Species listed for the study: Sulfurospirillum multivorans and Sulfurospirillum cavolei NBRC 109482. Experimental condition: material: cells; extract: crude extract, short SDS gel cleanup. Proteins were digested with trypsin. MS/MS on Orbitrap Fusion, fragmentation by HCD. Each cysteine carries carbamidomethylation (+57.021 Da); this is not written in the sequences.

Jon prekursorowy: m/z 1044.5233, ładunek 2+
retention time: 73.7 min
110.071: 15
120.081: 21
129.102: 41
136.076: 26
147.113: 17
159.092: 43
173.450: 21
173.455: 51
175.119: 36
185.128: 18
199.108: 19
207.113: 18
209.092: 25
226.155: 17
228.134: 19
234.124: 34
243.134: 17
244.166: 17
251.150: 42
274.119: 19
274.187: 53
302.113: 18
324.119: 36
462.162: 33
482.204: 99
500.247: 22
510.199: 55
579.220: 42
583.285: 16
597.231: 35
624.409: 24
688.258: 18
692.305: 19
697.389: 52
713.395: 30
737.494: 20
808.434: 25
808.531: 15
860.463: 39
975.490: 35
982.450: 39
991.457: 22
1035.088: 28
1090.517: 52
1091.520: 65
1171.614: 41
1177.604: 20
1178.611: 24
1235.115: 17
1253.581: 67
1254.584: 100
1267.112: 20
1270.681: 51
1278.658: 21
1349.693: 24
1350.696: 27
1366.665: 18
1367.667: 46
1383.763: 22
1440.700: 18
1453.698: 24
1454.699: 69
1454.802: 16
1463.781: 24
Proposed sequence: NFADDAAIVSYIGYIGDRK (confidence 90%)
Modifications: none
Molecular formula: C94H142N24O30
Monoisotopic mass: 2087.0324 Da
Error: -0.2 ppm
Bond coverage: 6 of 18
Protein match: Acetyl-coenzyme A carboxylase carboxyl transferase subunit alpha (accA, A0AA86E0I0)
Location: 84-102
Stretches of unproven order: N1-A6, S10-I12, G13-R18
Labelled peaks:
110.071: 15 ?
120.081: 21 imm. F
129.102: 41 y1-H2O
136.076: 26 imm. Y
147.113: 17 y1
159.092: 43 ?
173.450: 21 ?
173.455: 51 ?
175.119: 36 ?
185.128: 18 ?
199.108: 19 ?
207.113: 18 ?
209.092: 25 ?
226.155: 17 ?
228.134: 19 ?
234.124: 34 a2
243.134: 17 ?
244.166: 17 ?
251.150: 42 ?
274.119: 19 ?
274.187: 53 ?
302.113: 18 ?
324.119: 36 ?
462.162: 33 ?
482.204: 99 ?
500.247: 22 ?
510.199: 55 ?
579.220: 42 ?
583.285: 16 ?
597.231: 35 ?
624.409: 24 ?
688.258: 18 b7-NH3
692.305: 19 ?
697.389: 52 ?
713.395: 30 ?
737.494: 20 ?
808.434: 25 y7
808.531: 15 ?
860.463: 39 ?
975.490: 35 ?
982.450: 39 ?
991.457: 22 ?
1035.088: 28 ?
1090.517: 52 ?
1091.520: 65 ?
1171.614: 41 y10
1177.604: 20 ?
1178.611: 24 ?
1235.115: 17 ?
1253.581: 67 ?
1254.584: 100 ?
1267.112: 20 ?
1270.681: 51 y11
1278.658: 21 ?
1349.693: 24 ?
1350.696: 27 ?
1366.665: 18 ?
1367.667: 46 ?
1383.763: 22 y12
1440.700: 18 ?
1453.698: 24 ?
1454.699: 69 ?
1454.802: 16 y13
1463.781: 24 ?